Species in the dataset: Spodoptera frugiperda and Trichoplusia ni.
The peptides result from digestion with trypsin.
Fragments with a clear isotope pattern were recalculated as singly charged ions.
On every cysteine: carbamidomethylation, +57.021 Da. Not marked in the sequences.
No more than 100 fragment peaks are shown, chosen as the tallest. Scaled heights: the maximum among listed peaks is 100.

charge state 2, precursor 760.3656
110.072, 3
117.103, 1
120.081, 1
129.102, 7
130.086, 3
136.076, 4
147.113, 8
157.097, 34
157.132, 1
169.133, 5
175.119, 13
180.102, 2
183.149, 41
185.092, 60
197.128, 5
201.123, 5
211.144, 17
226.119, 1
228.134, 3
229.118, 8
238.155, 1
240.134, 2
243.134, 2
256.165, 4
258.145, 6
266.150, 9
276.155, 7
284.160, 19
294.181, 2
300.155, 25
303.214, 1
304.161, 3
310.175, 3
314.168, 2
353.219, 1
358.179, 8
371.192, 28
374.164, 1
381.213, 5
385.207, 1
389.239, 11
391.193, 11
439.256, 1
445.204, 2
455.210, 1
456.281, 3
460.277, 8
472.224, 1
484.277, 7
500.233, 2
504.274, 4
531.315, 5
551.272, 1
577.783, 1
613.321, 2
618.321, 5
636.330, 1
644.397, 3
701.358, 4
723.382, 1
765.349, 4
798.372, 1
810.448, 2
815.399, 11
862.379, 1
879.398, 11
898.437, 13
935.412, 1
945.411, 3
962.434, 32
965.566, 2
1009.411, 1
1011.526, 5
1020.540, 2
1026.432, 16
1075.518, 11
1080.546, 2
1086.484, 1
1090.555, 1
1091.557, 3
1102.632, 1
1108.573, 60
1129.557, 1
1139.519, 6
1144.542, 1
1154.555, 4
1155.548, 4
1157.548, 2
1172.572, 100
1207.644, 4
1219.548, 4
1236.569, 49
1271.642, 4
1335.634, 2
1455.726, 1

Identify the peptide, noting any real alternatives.
SPVPIM[+15.9949]NM[+15.9949]NLSER (prob. 99%)

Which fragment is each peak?
157.097 = a2, 175.119 = y1, 185.092 = b2, 256.165 = a3, 266.150 = b3-H2O, 284.160 = b3, 294.181 = internal-PVP, 304.161 = y2, 353.219 = a4, 358.179 = internal-PIM[+15.9949], 374.164 = y3-NH3, 381.213 = b4, 391.193 = y3, 472.224 = internal-PIM[+15.9949]N, 504.274 = y4, 618.321 = y5, 701.358 = y6-CH4SO, 765.349 = y6, 815.399 = y7-CH4SO, 862.379 = y7-NH3, 879.398 = y7, 962.434 = y8-CH4SO, 1009.411 = y8-NH3, 1026.432 = y8, 1075.518 = y9-CH4SO, 1139.519 = y9, 1172.572 = y10-CH4SO, 1219.548 = y10-NH3, 1236.569 = y10, 1271.642 = y11-CH4SO, 1335.634 = y11